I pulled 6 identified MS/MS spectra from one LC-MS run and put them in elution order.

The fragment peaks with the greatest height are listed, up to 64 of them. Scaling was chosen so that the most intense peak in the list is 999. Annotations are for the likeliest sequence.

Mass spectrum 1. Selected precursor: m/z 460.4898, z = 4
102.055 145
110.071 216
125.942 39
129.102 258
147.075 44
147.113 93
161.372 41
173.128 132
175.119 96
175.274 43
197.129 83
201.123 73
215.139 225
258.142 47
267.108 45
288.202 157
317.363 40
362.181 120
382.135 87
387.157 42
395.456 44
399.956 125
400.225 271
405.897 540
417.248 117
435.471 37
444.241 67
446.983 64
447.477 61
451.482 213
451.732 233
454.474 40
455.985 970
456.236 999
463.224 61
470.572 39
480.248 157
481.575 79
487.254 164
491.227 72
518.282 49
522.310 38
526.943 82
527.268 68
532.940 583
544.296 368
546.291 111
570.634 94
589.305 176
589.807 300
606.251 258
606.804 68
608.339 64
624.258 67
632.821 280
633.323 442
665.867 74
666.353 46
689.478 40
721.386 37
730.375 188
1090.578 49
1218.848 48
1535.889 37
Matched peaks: a1 = 102.055; imm H = 110.071; y1 = 175.119; a2 = 215.139; internal HE = 267.108; y2 = 288.202; b3-H2O = 362.181; internal HED = 382.135; y12⁴⁺ = 399.956; y3-NH3 = 400.225; y9³⁺ = 405.897; y3 = 417.248; y10³⁺ = 444.241; precursor-H2O⁴⁺ = 455.985; precursor-NH3⁴⁺ = 456.236; y7²⁺ = 480.248; y11³⁺ = 487.254; b4-H2O = 491.227; y12³⁺ = 532.940; y8²⁺ = 544.296; y4 = 546.291; y13³⁺ = 570.634; b5-H2O = 606.251; y9²⁺ = 608.339; b5 = 624.258; y11²⁺ = 730.375
Interpretation: ELHEDKKRQEEELR, almost certain
Theoretical neutral mass: 1837.9282 Da; Species: Homo sapiens

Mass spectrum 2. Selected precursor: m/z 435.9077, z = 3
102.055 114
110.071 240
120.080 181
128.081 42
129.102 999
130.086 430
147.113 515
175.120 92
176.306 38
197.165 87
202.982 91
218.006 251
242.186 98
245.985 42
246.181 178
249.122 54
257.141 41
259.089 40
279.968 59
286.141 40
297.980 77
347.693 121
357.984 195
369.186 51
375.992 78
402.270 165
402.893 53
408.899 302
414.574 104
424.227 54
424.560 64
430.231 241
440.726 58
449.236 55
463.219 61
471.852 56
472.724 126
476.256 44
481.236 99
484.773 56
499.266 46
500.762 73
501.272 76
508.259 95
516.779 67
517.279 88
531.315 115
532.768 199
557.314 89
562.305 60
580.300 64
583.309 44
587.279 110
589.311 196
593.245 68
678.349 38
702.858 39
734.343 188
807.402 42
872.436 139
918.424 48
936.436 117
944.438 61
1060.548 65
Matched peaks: imm E = 102.055; y1-H2O = 129.102; y1-NH3 = 130.086; y1 = 147.113; b2 = 242.186; y2 = 246.181; internal EGV = 286.141; y4 = 402.270; precursor-CH4SO³⁺ = 414.574; precursor-NH3³⁺ = 430.231; b8-NH3²⁺ = 472.724; b8²⁺ = 481.236; y5 = 531.315; y9²⁺ = 532.768; y10-CH4SO²⁺ = 557.314; b10²⁺ = 580.300; y10²⁺ = 589.311; y6 = 678.349; y7 = 807.402; y8-CH4SO = 872.436; y8-H2O = 918.424; y8 = 936.436; b8-NH3 = 944.438; b9 = 1060.548
Interpretation: KLKEEM(+15.99)EGVVK, almost certain
Theoretical neutral mass: 1304.7010 Da; Species: Homo sapiens

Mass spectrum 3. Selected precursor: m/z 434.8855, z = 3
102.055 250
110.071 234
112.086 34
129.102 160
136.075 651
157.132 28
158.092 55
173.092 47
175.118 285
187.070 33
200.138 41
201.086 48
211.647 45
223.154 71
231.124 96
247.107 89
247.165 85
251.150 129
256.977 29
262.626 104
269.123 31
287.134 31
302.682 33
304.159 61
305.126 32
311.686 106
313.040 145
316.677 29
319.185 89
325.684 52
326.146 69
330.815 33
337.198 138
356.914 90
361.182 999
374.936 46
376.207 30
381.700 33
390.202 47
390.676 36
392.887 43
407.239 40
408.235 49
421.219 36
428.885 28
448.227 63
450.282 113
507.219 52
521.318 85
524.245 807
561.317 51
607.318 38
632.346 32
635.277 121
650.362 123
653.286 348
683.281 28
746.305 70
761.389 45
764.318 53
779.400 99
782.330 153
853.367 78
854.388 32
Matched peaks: imm E = 102.055; imm H = 110.071; imm R-NH3 = 112.086; imm Y = 136.075; y1-NH3 = 158.092; internal AE-CO = 173.092; y1 = 175.118; internal GE = 187.070; b2 = 200.138; internal AE = 201.086; internal HL-CO = 223.154; internal HL = 251.150; y4²⁺ = 262.626; y2-NH3 = 287.134; y2 = 304.159; b6-H2O²⁺ = 316.677; b3-H2O = 319.185; b6²⁺ = 325.684; b3 = 337.198; y3 = 361.182; b7²⁺ = 390.202; precursor-H2O³⁺ = 428.885; b4 = 450.282; y4-NH3 = 507.219; b5 = 521.318; y4 = 524.245; b6-H2O = 632.346; y5-H2O = 635.277; b6 = 650.362; y5 = 653.286; b7-H2O = 761.389; y6-H2O = 764.318; b7 = 779.400; y6 = 782.330; y7 = 853.367
Interpretation: AKHLAEEYGER, almost certain
Theoretical neutral mass: 1301.6364 Da; Species: Homo sapiens

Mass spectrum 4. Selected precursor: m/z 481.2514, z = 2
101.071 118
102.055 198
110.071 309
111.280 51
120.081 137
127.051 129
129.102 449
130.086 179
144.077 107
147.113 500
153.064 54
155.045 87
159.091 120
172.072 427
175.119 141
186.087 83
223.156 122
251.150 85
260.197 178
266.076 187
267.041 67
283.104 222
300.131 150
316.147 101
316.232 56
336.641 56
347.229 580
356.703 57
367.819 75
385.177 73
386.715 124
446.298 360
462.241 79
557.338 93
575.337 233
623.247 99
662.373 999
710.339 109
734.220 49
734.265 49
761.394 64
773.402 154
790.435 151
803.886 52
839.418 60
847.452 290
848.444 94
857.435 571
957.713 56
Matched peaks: imm Q = 101.071; imm E = 102.055; y1-H2O = 129.102; y1-NH3 = 130.086; a2 = 144.077; y1 = 147.113; b2-NH3 = 155.045; b2 = 172.072; internal GQ = 186.087; y2 = 260.197; b3-NH3 = 283.104; b3 = 300.131; y3 = 347.229; y7-H2O²⁺ = 386.715; y4 = 446.298; y5 = 575.337; y6 = 662.373; y7-NH3 = 773.402; y7 = 790.435; y8 = 847.452
Interpretation: NGQSEVSLK, almost certain
Theoretical neutral mass: 960.4876 Da; Species: Homo sapiens

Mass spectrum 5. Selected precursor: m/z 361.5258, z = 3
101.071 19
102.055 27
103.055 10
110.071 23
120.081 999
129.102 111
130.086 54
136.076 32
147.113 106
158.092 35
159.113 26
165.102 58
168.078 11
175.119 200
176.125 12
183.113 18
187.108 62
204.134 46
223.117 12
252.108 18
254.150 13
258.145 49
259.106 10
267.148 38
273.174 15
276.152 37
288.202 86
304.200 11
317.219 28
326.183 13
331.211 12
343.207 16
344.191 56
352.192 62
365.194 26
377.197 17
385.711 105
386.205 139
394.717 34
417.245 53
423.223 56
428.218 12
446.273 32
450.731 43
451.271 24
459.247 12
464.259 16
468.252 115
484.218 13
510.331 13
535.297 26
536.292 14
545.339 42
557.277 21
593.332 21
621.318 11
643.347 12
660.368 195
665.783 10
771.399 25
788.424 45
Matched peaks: imm Q = 101.071; imm E = 102.055; imm F = 120.081; y1-NH3 = 158.092; y1 = 175.119; y1 M+1 = 176.125; internal KE = 258.145; a2 = 267.148; y4²⁺ = 273.174; y2 = 288.202; y6-H2O²⁺ = 385.711; y6-NH3²⁺ = 386.205; y6²⁺ = 394.717; y3 = 417.245; y7-H2O²⁺ = 459.247; y7²⁺ = 468.252; y4 = 545.339; y5-NH3 = 643.347; y5 = 660.368; y6-NH3 = 771.399; y6 = 788.424
Interpretation: FFQDKELR, almost certain
Theoretical neutral mass: 1081.5556 Da; Species: Homo sapiens

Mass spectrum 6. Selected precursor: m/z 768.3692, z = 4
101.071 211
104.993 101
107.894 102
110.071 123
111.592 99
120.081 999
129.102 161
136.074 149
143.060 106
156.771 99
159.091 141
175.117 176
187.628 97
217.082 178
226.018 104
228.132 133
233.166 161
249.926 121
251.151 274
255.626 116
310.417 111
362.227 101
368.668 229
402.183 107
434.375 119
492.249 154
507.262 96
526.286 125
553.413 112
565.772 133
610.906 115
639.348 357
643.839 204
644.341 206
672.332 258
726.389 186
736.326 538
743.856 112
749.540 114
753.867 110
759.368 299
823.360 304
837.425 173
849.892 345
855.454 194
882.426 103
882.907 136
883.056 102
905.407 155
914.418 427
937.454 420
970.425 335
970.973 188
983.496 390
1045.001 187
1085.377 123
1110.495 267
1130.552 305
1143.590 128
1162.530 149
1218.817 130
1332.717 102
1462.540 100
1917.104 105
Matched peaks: imm Q = 101.071; imm H = 110.071; imm F = 120.081; y1 = 175.117; internal SE = 217.082; b2 = 251.151; y6²⁺ = 368.668; b8²⁺ = 492.249; b4 = 526.286; y6-CH4SO = 672.332; b6 = 726.389; y6 = 736.326; y7 = 823.360; b7-H2O = 837.425; y14²⁺ = 849.892; y15-H2O²⁺ = 905.407; y15²⁺ = 914.418; y8 = 970.425; b8 = 983.496; b9 = 1130.552
Interpretation: IHQFLSEQFLESEQKQQFSPSM(+15.99)TER, highly likely
Theoretical neutral mass: 3069.4502 Da; Species: Homo sapiens

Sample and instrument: The sample is from Homo sapiens. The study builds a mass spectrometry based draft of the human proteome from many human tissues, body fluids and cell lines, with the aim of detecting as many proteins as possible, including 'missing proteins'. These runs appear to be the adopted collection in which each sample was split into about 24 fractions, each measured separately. Proteolytic enzyme: trypsin. Spectra were acquired by HCD fragmentation.